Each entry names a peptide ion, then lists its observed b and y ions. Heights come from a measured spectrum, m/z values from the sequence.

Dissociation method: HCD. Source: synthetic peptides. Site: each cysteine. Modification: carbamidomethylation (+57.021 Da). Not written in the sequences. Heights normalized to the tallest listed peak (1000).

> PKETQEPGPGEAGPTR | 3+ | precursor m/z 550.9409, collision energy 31
175.119,48 y1+
187.113,25 y3++
215.624,18 y4++
226.155,90 b2+
251.143,15 y5++
292.656,17 b5++
355.198,31 b3+
357.177,69 b6++
373.219,90 y3+
392.701,870 y8++
405.703,80 b7++
421.212,80 y9++
430.241,362 y4+
434.214,71 b8++
456.245,55 b4+
469.738,1000 y10++
482.740,35 b9++
501.278,448 y5+
511.251,44 b10++
534.259,34 y11++
575.772,87 b11++
584.304,114 b5+
598.289,20 y12++
611.291,28 b12++
630.321,177 y6+
687.342,355 y7+
713.334,468 y14++
713.346,468 b6+
777.381,108 y15++
784.395,338 y8+
841.416,267 y9+
867.421,274 b8+
938.469,220 y10+
1021.495,19 b10+

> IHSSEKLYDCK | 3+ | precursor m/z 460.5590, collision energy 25
147.113,35 y1+
251.150,463 b2+
293.121,9 y4++
307.143,631 y2+
338.182,45 b3+
341.680,71 b6++
349.663,99 y5++
398.222,88 b7++
413.710,47 y6++
422.170,122 y3+
425.214,13 b4+
478.231,21 y7++
479.753,20 b8++
521.747,64 y8++
537.267,286 b9++
554.257,95 b5+
565.263,1000 y9++
585.234,393 y4+
617.282,19 b10++
633.793,397 y10++
682.352,88 b6+
698.318,166 y5+
795.436,6 b7+
826.413,21 y6+
955.455,9 y7+
1042.487,9 y8+
1129.519,8 y9+

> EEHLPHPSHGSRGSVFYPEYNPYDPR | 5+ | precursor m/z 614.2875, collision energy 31
175.119,57 y1+
259.092,8 b2+
272.172,1000 y2+
324.161,118 y5++
381.182,18 y6++
387.199,18 y3+
396.151,70 b3+
464.220,6 b8++
509.235,61 b4+
536.594,21 b15+++
550.262,40 y4+
575.762,4 y9++
585.617,111 b16+++
606.288,14 b5+
639.971,114 b17+++
647.315,274 y5+
672.322,15 b18+++
715.336,49 b19+++
743.343,31 y19+++
743.347,31 b6+
761.358,50 y6+
804.387,49 b15++
877.922,146 b16++
924.421,12 y7+
959.453,135 b17++
1064.491,12 b9+
1072.501,59 b19++
1154.032,6 b20++

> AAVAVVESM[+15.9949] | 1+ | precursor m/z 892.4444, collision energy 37
143.081,74 b2+
166.053,192 y1+
242.150,956 b3+
253.085,318 y2+
313.187,1000 b4+
382.128,20 y3+
412.255,231 b5+
481.196,16 y4+
511.324,9 b6+

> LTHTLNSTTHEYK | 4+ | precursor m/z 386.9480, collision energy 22
147.113,44 y1+
176.603,7 b3++
215.139,31 b2+
227.126,24 b4++
283.668,18 b5++
288.642,36 y4++
289.140,16 y7+++
310.176,137 y2+
327.154,6 y8+++
339.166,60 y5++
340.690,28 b6++
352.198,36 b3+
384.206,6 b7++
389.690,73 y6++
398.531,6 y10+++
412.539,11 b11+++
433.206,220 y7++
439.219,49 y3+
444.218,89 y11+++
453.246,96 b4+
466.893,54 b12+++
477.900,1000 y12+++
490.228,202 y8++
546.770,41 y9++
566.330,19 b5+
576.278,82 y4+
597.293,159 y10++
618.304,7 b11++
665.823,13 y11++
677.325,106 y5+
680.373,9 b6+
778.373,48 y6+
865.405,32 y7+
979.448,24 y8+

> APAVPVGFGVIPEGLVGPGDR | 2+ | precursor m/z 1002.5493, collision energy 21
169.097,47 b2+
175.119,51 y1+
240.134,222 b3+
290.146,5 y2+
339.203,1000 b4+
436.255,42 b5+
444.220,51 y4+
501.242,170 y5+
535.324,150 b6+
592.345,72 b7+
600.310,48 y6+
713.394,6 y7+
735.391,13 y15++
739.414,155 b8+
770.416,54 y8+
796.435,42 b9+
833.452,985 y17++
882.986,116 y18++
895.504,144 b10+
899.458,5 y9+
918.504,20 y19++
967.031,38 y20++
996.511,547 y10+
1008.588,317 b11+
1109.595,156 y11+
1208.663,29 y12+
1234.683,17 b13+
1265.685,152 y13+
1404.789,10 b15+
1412.753,44 y14+
1469.775,82 y15+
1503.857,31 b16+
1560.878,9 b17+
1568.843,17 y16+
1665.896,373 y17+
1829.980,6 b20+

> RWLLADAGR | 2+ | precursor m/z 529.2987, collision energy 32
175.119,139 y1+
232.140,14 y2+
303.178,1000 y3+
320.700,4 b5++
343.188,15 b2+
378.214,6 b6++
413.732,2 b7++
418.204,21 y4+
451.248,2 y8++
456.272,29 b3+
489.242,36 y5+
569.356,47 b4+
602.326,58 y6+
640.393,48 b5+
715.410,88 y7+
755.420,668 b6+
826.457,46 b7+
883.478,63 b8+
901.489,184 y8+

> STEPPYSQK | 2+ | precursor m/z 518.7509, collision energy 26
147.113,19 y1+
189.087,149 b2+
275.171,9 y2+
311.663,64 y5++
318.130,69 b3+
360.190,235 y6++
362.203,45 y3+
424.711,13 y7++
475.235,10 y8++
525.267,29 y4+
622.320,142 y5+
719.372,1000 y6+
848.415,172 y7+

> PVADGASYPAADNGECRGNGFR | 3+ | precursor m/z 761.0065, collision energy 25
197.128,29 b2+
268.166,26 b3+
383.193,15 b4+
440.214,6 b5+
511.251,10 b6+
583.760,15 y10++
760.837,134 y14++
761.346,1000 b8+
842.368,7 y15++
885.884,39 y16++
921.403,11 y17++
949.914,39 y18++
1007.427,94 y19++
1042.946,79 y20++
1092.480,8 y21++

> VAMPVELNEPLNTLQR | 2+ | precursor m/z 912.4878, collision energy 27
171.113,104 b2+
175.119,52 y1+
302.153,38 b3+
303.178,63 y2+
399.206,58 b4+
517.309,42 y4+
627.317,63 b6+
631.352,44 y5+
740.401,54 b7+
761.915,1000 y13++
827.435,351 y14++
841.489,643 y7+
970.532,178 y8+
983.487,60 b9+
1084.575,424 y9+
1197.659,203 y10+
1326.701,274 y11+
1522.822,270 y13+

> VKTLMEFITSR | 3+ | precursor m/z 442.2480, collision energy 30
175.119,198 y1+
228.171,30 b2+
238.645,29 y4++
262.151,128 y2+
363.199,1000 y3+
442.302,54 b4+
476.283,589 y4+
573.343,58 b5+
623.351,347 y5+
702.385,118 b6+
752.394,138 y6+
849.454,116 b7+
883.434,20 y7+

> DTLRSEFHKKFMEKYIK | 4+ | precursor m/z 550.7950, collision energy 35
147.113,1000 y1+
212.134,24 y3++
217.082,345 b2+
243.637,21 b4++
260.197,259 y2+
276.181,40 y4++
351.674,24 b6++
406.223,18 y6++
423.260,221 y3+
451.257,158 y10+++
463.914,60 b11+++
486.267,125 b4+
493.738,69 b8++
500.279,250 y11+++
507.594,59 b12+++
543.294,46 y12+++
543.804,85 y8++
557.786,170 b9++
572.304,81 y13+++
573.299,54 b5+
593.307,128 b14+++
607.852,171 y9++
621.833,90 b10++
647.661,229 b15+++
662.033,155 y15+++
676.381,163 y10++
680.398,137 y5+
685.356,146 b16+++
695.367,121 b11++
695.715,36 y16+++
702.342,313 b6+
749.916,31 y11++
760.888,53 b12++
811.438,55 y6+
825.409,76 b13++
849.410,180 b7+
889.456,98 b14++
958.507,51 y7+
970.988,51 b15++
986.469,58 b8+
1086.602,35 y8+

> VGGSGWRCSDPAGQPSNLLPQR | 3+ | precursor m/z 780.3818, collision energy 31
157.097,48 b2+
175.119,73 y1+
214.119,27 b3+
400.230,495 y3+
462.767,345 y8++
513.314,166 y4+
531.725,79 b10++
615.770,45 b12++
626.398,69 y5+
639.352,81 y12++
644.280,56 b13++
708.310,130 b14++
740.441,131 y6+
827.473,140 y7+
924.526,1000 y8+
947.415,61 b9+
1062.442,431 b10+
1109.606,133 y10+
1230.532,84 b12+
1287.553,101 b13+
1415.612,206 b14+